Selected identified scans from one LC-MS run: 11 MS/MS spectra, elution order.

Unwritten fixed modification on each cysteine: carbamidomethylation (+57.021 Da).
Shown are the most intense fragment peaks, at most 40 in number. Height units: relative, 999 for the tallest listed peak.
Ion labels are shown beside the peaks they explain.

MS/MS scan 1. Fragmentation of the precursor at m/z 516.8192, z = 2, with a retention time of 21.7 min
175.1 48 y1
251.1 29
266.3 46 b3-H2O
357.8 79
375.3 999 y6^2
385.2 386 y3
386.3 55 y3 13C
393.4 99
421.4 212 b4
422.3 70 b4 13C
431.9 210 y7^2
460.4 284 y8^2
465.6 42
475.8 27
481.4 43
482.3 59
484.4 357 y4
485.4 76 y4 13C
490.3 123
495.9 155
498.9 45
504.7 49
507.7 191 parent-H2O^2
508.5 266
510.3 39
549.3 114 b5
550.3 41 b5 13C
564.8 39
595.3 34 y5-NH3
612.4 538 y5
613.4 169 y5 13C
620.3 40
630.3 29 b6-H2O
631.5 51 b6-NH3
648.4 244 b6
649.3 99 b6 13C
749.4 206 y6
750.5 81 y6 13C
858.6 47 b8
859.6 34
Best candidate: LGIHQVPIR 99%
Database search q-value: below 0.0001
Observed mass: 1031.624 Da

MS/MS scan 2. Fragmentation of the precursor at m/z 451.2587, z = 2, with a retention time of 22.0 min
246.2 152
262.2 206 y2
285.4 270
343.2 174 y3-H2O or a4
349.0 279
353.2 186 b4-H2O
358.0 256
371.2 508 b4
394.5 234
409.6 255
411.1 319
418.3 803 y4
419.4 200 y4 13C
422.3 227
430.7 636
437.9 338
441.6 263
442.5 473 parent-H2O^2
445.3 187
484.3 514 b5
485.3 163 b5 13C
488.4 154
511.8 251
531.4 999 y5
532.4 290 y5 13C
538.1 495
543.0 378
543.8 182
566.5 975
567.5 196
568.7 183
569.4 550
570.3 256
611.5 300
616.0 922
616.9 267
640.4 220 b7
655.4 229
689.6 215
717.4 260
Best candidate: ADAIIGVSR 99%
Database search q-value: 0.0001
Observed mass: 900.503 Da

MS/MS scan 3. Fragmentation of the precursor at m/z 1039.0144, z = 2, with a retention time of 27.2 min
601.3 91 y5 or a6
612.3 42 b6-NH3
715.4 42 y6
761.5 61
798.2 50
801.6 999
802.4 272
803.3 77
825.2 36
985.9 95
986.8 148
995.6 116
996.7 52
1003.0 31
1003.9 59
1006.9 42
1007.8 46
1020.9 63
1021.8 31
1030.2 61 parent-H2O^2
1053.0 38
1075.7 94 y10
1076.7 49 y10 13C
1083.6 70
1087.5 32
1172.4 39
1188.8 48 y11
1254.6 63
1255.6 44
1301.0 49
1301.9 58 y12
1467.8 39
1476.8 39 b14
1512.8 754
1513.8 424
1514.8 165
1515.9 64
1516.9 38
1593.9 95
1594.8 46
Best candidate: LQGENSM(ox)LISSVSNPVETR 90%
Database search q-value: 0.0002
Observed mass: 2076.014 Da

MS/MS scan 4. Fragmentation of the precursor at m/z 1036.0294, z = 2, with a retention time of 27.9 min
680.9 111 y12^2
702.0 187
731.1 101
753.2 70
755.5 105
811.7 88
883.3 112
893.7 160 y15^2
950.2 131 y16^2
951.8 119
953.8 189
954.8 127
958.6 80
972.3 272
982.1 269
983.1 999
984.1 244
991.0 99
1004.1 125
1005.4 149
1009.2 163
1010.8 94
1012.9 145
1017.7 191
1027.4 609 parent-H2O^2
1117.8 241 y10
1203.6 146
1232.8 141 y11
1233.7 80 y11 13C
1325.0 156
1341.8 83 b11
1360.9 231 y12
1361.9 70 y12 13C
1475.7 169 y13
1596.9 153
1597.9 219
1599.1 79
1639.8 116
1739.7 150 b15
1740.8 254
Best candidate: ATLFYDKDCNLGLLDGKK 90%
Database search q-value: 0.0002
Organism: Eubacterium limosum
Observed mass: 2070.044 Da

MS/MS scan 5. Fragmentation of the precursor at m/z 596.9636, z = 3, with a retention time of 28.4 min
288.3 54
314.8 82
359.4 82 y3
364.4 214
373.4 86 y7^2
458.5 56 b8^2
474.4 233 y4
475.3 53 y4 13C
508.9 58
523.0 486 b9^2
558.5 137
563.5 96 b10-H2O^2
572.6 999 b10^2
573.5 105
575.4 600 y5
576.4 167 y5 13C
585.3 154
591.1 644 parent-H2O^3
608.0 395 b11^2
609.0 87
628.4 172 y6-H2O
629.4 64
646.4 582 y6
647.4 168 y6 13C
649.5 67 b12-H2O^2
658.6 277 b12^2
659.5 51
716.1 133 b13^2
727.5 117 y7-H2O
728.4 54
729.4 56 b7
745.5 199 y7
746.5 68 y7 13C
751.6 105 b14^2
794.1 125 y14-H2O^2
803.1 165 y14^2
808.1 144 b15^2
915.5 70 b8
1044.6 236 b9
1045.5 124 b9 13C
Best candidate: AIGKDEDWEVATDALR 99%
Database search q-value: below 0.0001
Observed mass: 1787.869 Da

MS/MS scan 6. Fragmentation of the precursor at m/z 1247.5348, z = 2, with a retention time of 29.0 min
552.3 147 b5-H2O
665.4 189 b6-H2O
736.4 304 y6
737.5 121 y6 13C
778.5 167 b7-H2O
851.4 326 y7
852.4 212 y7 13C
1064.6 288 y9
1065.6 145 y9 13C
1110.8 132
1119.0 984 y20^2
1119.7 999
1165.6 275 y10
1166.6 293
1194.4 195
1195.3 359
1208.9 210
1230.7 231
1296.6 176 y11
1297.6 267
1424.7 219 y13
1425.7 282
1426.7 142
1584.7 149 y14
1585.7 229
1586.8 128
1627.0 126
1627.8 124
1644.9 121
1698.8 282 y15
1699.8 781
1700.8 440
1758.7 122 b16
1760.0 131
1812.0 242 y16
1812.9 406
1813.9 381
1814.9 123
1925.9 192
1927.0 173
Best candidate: EEPDVIINCGAMTNVDGCETNR 90%
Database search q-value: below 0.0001
Observed mass: 2493.055 Da

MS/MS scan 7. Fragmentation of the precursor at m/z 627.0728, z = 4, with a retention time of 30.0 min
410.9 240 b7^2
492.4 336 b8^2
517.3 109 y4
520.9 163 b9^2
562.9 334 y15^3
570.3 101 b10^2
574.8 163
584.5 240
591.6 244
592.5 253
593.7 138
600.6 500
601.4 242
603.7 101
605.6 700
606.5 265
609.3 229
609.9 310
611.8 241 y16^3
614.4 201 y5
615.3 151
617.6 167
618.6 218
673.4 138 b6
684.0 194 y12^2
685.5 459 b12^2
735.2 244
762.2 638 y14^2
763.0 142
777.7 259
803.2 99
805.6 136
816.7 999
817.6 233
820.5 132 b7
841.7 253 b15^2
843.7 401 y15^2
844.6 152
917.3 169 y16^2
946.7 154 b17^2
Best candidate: HVHDALFYGVDDALKPIPPMNR 99%
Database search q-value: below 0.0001
Observed mass: 2504.262 Da

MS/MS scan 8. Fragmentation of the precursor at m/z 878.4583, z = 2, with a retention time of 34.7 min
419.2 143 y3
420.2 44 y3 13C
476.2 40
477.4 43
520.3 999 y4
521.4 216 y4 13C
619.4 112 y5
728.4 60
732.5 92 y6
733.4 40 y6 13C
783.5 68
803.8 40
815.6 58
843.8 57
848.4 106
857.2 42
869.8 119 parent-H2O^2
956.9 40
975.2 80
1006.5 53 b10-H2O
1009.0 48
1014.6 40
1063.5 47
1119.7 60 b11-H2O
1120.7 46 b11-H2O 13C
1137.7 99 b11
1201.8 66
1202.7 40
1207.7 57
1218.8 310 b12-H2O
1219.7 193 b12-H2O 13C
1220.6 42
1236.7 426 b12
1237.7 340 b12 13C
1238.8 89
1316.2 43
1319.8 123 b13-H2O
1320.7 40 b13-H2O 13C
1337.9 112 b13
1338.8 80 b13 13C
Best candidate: STIFTGSCVALVTPFR 90%
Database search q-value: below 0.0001
Observed mass: 1754.902 Da

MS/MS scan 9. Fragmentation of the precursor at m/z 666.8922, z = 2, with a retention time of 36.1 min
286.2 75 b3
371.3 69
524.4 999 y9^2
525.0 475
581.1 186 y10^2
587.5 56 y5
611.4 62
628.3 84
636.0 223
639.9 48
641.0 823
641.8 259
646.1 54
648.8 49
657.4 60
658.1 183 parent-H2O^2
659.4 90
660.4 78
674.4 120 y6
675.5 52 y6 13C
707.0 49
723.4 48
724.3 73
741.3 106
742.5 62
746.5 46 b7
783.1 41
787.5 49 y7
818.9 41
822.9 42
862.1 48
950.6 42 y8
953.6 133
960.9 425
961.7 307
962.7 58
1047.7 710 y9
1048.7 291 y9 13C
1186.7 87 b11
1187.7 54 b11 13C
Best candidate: GDIPYLSTLLIK 99%
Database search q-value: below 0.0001
Observed mass: 1331.770 Da

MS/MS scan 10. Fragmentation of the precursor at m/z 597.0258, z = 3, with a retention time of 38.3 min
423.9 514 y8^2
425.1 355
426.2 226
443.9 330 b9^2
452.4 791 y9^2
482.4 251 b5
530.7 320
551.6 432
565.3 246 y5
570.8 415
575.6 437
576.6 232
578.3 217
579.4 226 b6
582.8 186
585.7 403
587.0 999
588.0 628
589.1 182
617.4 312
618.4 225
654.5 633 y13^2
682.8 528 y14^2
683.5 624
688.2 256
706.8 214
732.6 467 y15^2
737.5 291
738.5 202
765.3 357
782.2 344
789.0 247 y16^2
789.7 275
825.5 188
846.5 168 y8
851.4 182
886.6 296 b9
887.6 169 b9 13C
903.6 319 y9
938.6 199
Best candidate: VLLVGPPPLGPIADGVFK 90%
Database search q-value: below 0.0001
Observed mass: 1788.056 Da

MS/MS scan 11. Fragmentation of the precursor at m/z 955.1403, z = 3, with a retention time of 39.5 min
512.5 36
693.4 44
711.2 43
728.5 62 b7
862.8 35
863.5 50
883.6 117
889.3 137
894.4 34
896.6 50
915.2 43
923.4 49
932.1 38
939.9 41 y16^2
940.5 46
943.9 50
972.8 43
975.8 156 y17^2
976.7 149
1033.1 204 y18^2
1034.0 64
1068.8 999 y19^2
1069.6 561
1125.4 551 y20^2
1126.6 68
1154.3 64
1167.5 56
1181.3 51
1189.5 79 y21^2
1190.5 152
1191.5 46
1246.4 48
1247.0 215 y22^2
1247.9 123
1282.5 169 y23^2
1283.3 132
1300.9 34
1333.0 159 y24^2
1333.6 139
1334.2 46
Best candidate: AQTANEIADANFDFAAEIEESLKPIR 90%
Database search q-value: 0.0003
Organism: Eubacterium limosum
Observed mass: 2862.399 Da

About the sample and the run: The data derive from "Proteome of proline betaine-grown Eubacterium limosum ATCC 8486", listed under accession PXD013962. Sample from Eubacterium limosum. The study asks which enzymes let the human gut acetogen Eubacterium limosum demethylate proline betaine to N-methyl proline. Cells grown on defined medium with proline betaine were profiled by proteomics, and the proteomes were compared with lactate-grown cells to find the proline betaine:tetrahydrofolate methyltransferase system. Proteins were subjected to digestion with trypsin. Acquired on Orbitrap Fusion. Fragment masses are of low resolution, good to about 0.5 m/z.